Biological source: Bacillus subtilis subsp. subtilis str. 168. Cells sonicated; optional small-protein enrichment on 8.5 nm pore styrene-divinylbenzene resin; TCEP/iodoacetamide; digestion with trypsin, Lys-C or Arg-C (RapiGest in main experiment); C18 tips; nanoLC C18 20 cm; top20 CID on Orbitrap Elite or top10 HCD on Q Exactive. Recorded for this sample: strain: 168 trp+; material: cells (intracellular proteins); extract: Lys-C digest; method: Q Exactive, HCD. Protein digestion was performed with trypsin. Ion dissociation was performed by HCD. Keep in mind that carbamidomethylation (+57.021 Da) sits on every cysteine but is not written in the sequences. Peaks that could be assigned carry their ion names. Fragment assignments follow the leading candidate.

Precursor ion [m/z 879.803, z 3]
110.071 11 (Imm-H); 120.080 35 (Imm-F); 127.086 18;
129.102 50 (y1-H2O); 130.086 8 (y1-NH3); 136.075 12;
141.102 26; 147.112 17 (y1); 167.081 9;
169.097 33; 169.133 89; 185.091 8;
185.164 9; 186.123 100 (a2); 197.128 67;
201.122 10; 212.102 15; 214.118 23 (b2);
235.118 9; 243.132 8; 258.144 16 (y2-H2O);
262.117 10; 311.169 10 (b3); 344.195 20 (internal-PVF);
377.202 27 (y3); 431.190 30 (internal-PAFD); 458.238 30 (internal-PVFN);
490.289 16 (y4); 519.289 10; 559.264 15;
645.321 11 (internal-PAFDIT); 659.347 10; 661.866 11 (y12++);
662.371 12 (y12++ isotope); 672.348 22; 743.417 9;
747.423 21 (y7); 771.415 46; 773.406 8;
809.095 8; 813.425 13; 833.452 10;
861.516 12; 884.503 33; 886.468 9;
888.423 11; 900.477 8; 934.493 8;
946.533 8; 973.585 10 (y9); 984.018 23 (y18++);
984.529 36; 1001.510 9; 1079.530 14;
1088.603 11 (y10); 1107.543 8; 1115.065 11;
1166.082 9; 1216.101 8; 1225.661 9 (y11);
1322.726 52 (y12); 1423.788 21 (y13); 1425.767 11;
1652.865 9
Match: NVPVFNPAFDITPHDLISGIITEK [99%]
Chemical formula: C122H189N29O36 | Theoretical neutral mass: 2636.3850 Da | Explained intensity: 46% | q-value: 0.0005 | Protein's organism: Bacillus subtilis | Precursor neutral mass: 2636.387 Da | Peptide ends: one end was not made by the enzyme | Residues whose order the peaks leave open: N1-V2, V4-N6, P7-I11, S18-I20, T22-E23